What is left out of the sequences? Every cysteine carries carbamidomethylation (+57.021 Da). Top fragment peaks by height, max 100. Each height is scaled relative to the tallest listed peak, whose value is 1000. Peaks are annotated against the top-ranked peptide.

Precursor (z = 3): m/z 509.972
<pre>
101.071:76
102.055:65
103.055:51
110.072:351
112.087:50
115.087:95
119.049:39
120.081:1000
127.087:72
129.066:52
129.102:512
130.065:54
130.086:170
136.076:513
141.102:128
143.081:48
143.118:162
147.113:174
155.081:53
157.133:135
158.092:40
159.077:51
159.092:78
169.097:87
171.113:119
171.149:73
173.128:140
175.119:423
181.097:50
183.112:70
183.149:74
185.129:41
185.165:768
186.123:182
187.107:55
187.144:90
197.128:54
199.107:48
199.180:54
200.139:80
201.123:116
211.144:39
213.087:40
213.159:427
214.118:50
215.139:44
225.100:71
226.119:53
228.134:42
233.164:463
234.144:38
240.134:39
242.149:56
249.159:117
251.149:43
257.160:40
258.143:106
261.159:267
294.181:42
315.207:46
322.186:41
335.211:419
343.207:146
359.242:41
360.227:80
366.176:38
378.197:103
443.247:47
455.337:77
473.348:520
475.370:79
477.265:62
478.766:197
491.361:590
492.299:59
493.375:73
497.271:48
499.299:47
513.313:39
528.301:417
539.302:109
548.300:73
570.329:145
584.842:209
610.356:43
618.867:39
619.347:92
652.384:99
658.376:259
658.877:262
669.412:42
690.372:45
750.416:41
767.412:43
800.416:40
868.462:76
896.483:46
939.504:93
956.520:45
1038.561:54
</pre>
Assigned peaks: [(112.087, "imm. R-NH3"), (120.081, "imm. F"), (158.092, "y1-NH3"), (175.119, "y1"), (185.165, "a2"), (213.159, "b2"), (335.211, "y6²⁺"), (343.207, "y3"), (360.227, "b3"), (443.247, "y8²⁺"), (478.766, "y9²⁺"), (528.301, "y10²⁺"), (539.302, "y5-NH3"), (584.842, "y11²⁺"), (652.384, "y6-NH3"), (658.376, "y12²⁺"), (658.877, "y12²⁺ iso1"), (669.412, "y6"), (767.412, "y7-NH3"), (868.462, "y8-NH3"), (939.504, "y9-NH3"), (956.520, "y9"), (1038.561, "y10-NH3")]
Proposed peptide: VLFIVATDLGRPAR (0.99)
Molecular formula: C70H118N20O18 | Calculated mass: 1526.8933 Da | Share of listed intensity explained: 39% | Cleavages seen: 8 of 13

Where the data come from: Sample source (organism): Homo sapiens. Recorded for this sample: strain: HUVEC (primary human umbilical vein endothelial cells); material: endothelial cells; treatment: interleukin 1-beta; extract: cytoplasmic fraction; method: Q Exactive, data-dependent acquisition, label-free. The protein sample was treated with trypsin for digestion. MS/MS fragmentation: HCD.